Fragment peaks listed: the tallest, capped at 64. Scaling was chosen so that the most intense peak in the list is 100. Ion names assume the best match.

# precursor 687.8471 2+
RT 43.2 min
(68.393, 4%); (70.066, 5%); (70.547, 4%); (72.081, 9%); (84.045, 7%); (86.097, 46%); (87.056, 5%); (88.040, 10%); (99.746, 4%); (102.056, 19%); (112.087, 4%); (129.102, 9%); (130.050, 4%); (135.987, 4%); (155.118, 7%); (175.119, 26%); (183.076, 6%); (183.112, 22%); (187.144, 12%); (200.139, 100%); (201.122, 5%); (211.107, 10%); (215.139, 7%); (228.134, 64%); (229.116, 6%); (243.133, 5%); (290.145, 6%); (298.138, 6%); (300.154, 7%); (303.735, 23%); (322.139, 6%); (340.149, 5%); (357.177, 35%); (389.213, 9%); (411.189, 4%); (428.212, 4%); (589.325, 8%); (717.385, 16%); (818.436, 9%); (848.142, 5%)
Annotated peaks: 175.119 -> y1, 290.145 -> y2, 389.213 -> y3, 589.325 -> y5, 717.385 -> y7, 818.436 -> y8, 228.134 -> b2, 357.177 -> b3, 428.212 -> b4, 211.107 -> b2-NH3, 340.149 -> b3-NH3, 411.189 -> b4-NH3, 87.056 -> a1, 200.139 -> a2, 183.112 -> internal TV-H2O, 201.122 -> internal TV, 215.139 -> internal LE-CO, 243.133 -> internal LE, 72.081 -> imm(V), 84.045 -> imm(E-H2O), 86.097 -> imm(L/I), 88.040 -> imm(D), 102.056 -> imm(E), 112.087 -> imm(R-NH3)
Proposed sequence: NLEAETGATVVDR, probability 0.99
Elemental formula: C56H95N17O23; Calculated mass: 1373.6787 Da; Error: +0.7 ppm; Matched intensity: 80%; Cleavages seen: 9 of 12; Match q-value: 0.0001; Protein match: GTPase HflX (hflX, A0A3F3H2F8); Taxon: Fructobacillus tropaeoli; Neutral mass: 1373.680 Da; Residues whose order the peaks leave open: N1-L2, G7-A8, T9-V10

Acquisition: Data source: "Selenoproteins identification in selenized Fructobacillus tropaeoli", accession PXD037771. This sample is of Fructobacillus tropaeoli origin. Cell-free extract separated by SEC (Superdex 200) with ICP-MS detection of Se; main peak collected, reduced (DTT), alkylated (iodoacetamide), trypsin digested on filter; nanoLC C18 90 min gradient, Q Exactive HF MS/MS. Recorded for this sample: strain: CRL 2034; material: cell-free extract; medium: MRSf; time: 24 h growth; extract: size-exclusion chromatography selenium peak fraction, trypsin digest. The sample was digested using trypsin. The measurements used Q Exactive HF as the mass spectrometer and HCD for fragmentation.